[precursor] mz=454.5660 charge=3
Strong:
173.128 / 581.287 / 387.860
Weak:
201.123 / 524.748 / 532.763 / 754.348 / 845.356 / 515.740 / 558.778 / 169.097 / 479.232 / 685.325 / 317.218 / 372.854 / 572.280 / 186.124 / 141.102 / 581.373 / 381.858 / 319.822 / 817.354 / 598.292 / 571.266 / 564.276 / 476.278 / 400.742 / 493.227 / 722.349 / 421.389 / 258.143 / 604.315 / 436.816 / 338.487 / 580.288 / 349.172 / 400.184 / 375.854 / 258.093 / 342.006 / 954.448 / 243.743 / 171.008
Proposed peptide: TVPARDGTSC[+57.0215]K[+57.0215]L
Certainty: low
Competing matches: nothing close
Observed mass: 1360.676 Da
Peaks accounted for: int PA-CO 141.102, int PA 169.097, a2 173.128, b2 201.123, y2 317.218, y10+++ 387.860, y9++ 532.763, y4 564.276, y10-H2O++ 572.280, y10++ 581.287, int PARDGT 598.292, y6 722.349

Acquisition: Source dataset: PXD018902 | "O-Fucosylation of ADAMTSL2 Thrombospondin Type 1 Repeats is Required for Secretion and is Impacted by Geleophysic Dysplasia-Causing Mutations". The biological material was derived from Mus musculus. Recorded for this sample: strain: HEK293T (expression host); material: purified recombinant ADAMTSL2-Myc-6xHis protein. Cleavage enzyme: chymotrypsin. Acquired on Q Exactive with HCD.